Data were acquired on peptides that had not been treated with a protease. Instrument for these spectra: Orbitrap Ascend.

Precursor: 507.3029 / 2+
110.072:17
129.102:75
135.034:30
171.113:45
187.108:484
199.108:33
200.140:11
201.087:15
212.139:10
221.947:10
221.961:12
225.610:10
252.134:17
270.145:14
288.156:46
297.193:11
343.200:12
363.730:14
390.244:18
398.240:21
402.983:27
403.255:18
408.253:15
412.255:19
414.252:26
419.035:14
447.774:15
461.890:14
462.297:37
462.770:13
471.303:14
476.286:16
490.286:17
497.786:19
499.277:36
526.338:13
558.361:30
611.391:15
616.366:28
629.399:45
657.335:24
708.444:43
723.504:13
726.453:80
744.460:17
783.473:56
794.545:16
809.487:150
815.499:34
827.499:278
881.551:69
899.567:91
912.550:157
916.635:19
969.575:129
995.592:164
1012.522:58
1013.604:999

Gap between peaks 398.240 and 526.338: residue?
A residue mass of 128.095, that of lysine (K), matches the observed gap of 128.098.

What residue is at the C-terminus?
Alanine, symbol A.

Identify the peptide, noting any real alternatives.
1. TPAKKTVTPA (very strong, 99%)

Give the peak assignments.
171.113,a2
187.108,y2
199.108,b2
200.140,internal AK
252.134,b3-H2O
270.145,b3
288.156,y3
297.193,internal PAK
363.730,b7++
398.240,b4
408.253,y8++
414.252,b8++
447.774,y9-H2O++
526.338,b5
616.366,y6
708.444,b7-H2O
726.453,b7
744.460,y7
809.487,b8-H2O
815.499,y8
827.499,b8
912.550,y9
1013.604,precursor

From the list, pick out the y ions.
y2, y3, y6, y7, y8 and y9.

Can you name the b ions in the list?
b2, b3, b4, b5, b7 and b8.

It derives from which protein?
Nucleolin (NCL, P19338), residues 92 to 101.